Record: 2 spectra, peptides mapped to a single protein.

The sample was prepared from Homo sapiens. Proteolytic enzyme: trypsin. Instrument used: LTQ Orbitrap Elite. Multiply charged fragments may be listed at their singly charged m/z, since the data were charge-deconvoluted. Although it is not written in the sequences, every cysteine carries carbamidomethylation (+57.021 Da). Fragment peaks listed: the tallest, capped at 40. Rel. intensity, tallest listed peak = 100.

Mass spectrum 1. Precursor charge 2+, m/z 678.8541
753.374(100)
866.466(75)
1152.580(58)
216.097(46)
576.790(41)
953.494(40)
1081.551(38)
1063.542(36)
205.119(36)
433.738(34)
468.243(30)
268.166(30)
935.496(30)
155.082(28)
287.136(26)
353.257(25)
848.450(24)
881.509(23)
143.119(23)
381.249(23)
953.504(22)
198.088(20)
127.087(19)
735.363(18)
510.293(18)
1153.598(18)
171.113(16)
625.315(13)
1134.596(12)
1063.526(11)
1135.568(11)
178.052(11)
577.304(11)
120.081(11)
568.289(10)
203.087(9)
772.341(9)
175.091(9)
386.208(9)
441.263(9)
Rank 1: GPLLEDGALSQAVS - firm
Interpreted peaks:
753.374(100) <b8>
866.466(75) <b9>
1152.580(58) <b12>
216.097(46) <internal SQ>
576.790(41) <unassigned>
953.494(40) <b10>
1081.551(38) <b11>
1063.542(36) <b11-H2O>
205.119(36) <y2>
433.738(34) <unassigned>
468.243(30) <unassigned>
268.166(30) <b3>
935.496(30) <unassigned>
155.082(28) <b2>
287.136(26) <internal SQA>
353.257(25) <a4>
848.450(24) <b9-H2O>
881.509(23) <unassigned>
143.119(23) <internal AV-CO>
381.249(23) <b4>
953.504(22) <unassigned>
198.088(20) <internal SQ-H2O>
127.087(19) <a2>
735.363(18) <b8-H2O>
510.293(18) <b5>
1153.598(18) <unassigned>
171.113(16) <internal AV>
625.315(13) <b6>
1134.596(12) <unassigned>
1063.526(11) <unassigned>
1135.568(11) <b12-NH3>
178.052(11) <unassigned>
577.304(11) <unassigned>
120.081(11) <unassigned>
568.289(10) <unassigned>
203.087(9) <unassigned>
772.341(9) <unassigned>
175.091(9) <unassigned>
386.208(9) <unassigned>
441.263(9) <unassigned>

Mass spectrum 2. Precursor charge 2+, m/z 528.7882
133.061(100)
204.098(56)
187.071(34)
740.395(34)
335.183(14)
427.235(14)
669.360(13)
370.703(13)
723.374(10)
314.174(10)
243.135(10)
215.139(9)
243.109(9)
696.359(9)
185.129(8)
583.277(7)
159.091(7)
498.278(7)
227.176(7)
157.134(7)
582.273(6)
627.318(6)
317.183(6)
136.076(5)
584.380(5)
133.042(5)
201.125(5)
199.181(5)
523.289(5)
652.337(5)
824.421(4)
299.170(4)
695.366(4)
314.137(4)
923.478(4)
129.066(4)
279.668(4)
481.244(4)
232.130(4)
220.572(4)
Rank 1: IEAINQAIAN - firm
Interpreted peaks:
133.061(100) <y1>
204.098(56) <y2>
187.071(34) <y2-NH3>
740.395(34) <b7>
335.183(14) <unassigned>
427.235(14) <unassigned>
669.360(13) <b6>
370.703(13) <unassigned>
723.374(10) <b7-NH3>
314.174(10) <b3>
243.135(10) <b2>
215.139(9) <a2>
243.109(9) <internal NQ>
696.359(9) <unassigned>
185.129(8) <internal AI>
583.277(7) <unassigned>
159.091(7) <unassigned>
498.278(7) <unassigned>
227.176(7) <unassigned>
157.134(7) <internal AI-CO>
582.273(6) <unassigned>
627.318(6) <unassigned>
317.183(6) <y3>
136.076(5) <unassigned>
584.380(5) <unassigned>
133.042(5) <unassigned>
201.125(5) <unassigned>
199.181(5) <unassigned>
523.289(5) <b5-H2O>
652.337(5) <b6-NH3>
824.421(4) <unassigned>
299.170(4) <y3-H2O>
695.366(4) <unassigned>
314.137(4) <unassigned>
923.478(4) <unassigned>
129.066(4) <unassigned>
279.668(4) <unassigned>
481.244(4) <unassigned>
232.130(4) <unassigned>
220.572(4) <unassigned>

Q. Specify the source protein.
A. Protein FAM98A (FAM98A, Q8NCA5).

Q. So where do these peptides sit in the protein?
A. GPLLEDGALSQAVS (21-34), IEAINQAIAN (204-213).

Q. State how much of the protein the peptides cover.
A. In residues: 24 of 518, or 5%.